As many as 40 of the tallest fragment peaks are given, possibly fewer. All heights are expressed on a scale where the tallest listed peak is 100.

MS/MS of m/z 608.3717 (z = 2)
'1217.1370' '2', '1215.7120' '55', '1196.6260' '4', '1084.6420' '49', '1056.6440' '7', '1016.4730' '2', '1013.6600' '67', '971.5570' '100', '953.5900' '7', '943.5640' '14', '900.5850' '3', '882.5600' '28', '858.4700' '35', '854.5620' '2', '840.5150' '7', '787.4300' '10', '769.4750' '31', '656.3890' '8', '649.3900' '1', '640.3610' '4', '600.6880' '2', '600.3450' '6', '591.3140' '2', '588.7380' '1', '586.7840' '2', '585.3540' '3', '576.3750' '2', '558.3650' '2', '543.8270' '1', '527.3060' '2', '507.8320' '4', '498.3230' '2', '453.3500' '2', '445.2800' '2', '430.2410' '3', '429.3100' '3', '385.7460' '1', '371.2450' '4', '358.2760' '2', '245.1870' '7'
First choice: MAPARLFALLL (prob. 0.99)
Modified residues: none
Elemental formula: C58H98N14O12S
Calculated mass: 1214.7209 Da
Matched intensity: 64%
Bond coverage: 6 of 10
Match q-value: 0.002
Taxon: Homo sapiens
Observed mass: 1214.729 Da
Residues whose order the peaks leave open: M1-A2, P3-L6
Peak labels: y2 at 245.1870, y3 at 358.2760, y4 at 429.3100, y5 at 576.3750, y9 at 1013.6600, b6 at 640.3610, b7 at 787.4300, b8 at 858.4700, b9 at 971.5570, b10 at 1084.6420, a9 at 943.5640, a10 at 1056.6440, internal LFAL at 445.2800, internal PARLF at 585.3540, internal PARLFA at 656.3890

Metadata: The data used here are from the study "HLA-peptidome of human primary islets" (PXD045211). Sampled organism(s): Homo sapiens. The study asks how interferon-alpha changes the HLA class I peptide repertoire presented by pancreatic beta cells, relevant to type 1 diabetes. This dataset holds the validation arm: HLA-I-bound peptides eluted from untreated primary human islet preparations from two non-diabetic donors, each injected twice. The sample: material: pancreatic islets; clinical group: non-diabetic donor; treatment: none (untreated); extract: HLA class I-bound peptides (W6/32 immunoprecipitation). Undigested sample; no protease applied. Run on timsTOF SCP.